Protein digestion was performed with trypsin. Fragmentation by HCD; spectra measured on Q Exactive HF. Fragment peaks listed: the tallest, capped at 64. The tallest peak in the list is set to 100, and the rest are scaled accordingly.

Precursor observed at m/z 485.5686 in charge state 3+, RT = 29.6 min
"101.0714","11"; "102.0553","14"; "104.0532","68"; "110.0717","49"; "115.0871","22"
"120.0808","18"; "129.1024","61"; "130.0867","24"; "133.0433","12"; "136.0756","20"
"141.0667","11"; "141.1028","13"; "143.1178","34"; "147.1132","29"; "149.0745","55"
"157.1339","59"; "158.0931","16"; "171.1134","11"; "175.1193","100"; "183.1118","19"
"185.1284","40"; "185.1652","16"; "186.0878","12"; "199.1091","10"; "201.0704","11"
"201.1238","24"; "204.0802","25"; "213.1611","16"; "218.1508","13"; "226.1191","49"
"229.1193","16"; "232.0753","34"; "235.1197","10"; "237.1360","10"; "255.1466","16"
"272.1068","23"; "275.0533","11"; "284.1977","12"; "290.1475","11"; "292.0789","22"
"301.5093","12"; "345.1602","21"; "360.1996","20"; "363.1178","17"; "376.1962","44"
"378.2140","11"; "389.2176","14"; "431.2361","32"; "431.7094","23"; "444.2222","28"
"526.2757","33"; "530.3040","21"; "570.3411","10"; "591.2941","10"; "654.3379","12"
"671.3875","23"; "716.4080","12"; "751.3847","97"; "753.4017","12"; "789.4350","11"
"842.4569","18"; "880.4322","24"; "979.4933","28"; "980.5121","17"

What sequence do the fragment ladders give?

The neutral mass is 1453.684 Da for the 3+ precursor at m/z 485.5686.

Start at 19.018 (water plus a proton) and follow the y series from the C-terminus:
y1 175.1193: +156.1015 = R
y2 290.1475: +115.0282 = D
y3 389.2176: +99.0701 = V
y4 526.2757: +137.0581 = H
y5 654.3379: +128.0622 = Q
y6 751.3847: +97.0468 = P
y7 880.4322: +129.0475 = E
y8 979.4933: +99.0611 = V
How far from the last y ion to MH+? 475.20 = an unread stretch

The b-ion series, read from the N-terminus, with a start of 1.007 (one proton):
b2 292.0789: +291.0716 = possibly C(+57.02) + M
b3 363.1178: +71.0389 = A

Given the precursor mass, the b ion at 363.1178 and the y ion at 979.4933 break bonds that are 113.09 apart: L/I

These steps get as far as {291.0716}ALVEPQHVDR, leaving the gaps open. L = Leu or Ile.

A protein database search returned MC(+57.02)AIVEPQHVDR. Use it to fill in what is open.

The gap of 291.0716 is MC(+57.02), calculated 291.071.
Peptide mass: 1453.681 Da (calculated).

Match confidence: confident
Peak annotations:
m/z 175.1193: y1+
m/z 290.1475: y2+
m/z 389.2176: y3+
m/z 526.2757: y4+
m/z 654.3379: y5+
m/z 751.3847: y6+
m/z 376.1962: y6++
m/z 880.4322: y7+
m/z 979.4933: y8+
m/z 292.0789: b2+
m/z 363.1178: b3+
m/z 158.0931: y1-NH3+
m/z 431.7094: y7-H2O++
m/z 284.1977: internal-AIV
m/z 345.1602: internal-C(+57.02)AI
m/z 101.0714: Imm-Q
m/z 102.0553: Imm-E
m/z 104.0532: Imm-M
m/z 110.0717: Imm-H
m/z 133.0433: Imm-C(cam)